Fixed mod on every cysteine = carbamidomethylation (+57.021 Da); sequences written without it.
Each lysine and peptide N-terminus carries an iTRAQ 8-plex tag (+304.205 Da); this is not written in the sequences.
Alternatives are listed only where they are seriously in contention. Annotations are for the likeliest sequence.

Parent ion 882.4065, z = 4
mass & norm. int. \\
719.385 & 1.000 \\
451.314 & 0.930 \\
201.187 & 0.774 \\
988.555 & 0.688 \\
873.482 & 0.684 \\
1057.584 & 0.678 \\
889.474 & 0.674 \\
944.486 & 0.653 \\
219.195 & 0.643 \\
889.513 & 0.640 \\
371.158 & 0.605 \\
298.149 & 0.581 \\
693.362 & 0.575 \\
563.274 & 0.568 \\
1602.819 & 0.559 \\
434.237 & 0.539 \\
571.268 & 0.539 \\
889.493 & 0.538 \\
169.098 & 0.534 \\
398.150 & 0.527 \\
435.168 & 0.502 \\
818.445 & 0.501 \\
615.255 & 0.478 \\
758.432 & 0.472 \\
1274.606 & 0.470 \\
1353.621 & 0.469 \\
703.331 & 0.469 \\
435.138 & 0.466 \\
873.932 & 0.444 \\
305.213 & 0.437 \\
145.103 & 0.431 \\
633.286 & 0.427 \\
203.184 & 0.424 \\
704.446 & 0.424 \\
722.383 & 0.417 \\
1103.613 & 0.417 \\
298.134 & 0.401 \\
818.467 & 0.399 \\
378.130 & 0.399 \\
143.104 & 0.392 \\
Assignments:
m/z 305.213: tag ion
m/z 615.255: y6-H2O+
m/z 633.286: y6+
m/z 818.467: b6+
m/z 889.513: b7+
m/z 988.555: b8+
m/z 1103.613: b9+
m/z 1353.621: y14+
m/z 1602.819: b15+
Call: ANTGAVAVDN[+0.9840]GGAQAPASDVTPPPAAESAPAESET picked at isotope +1 [possible, 45%]

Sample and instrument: Biological source: Arachis hypogaea. The sample: run type: fraction series; material: shell; extract: high-pH reversed-phase peptide fraction; itraq channels: mixed treatment conditions. The proteins were cleaved with trypsin. Analysis was carried out on TripleTOF 5600.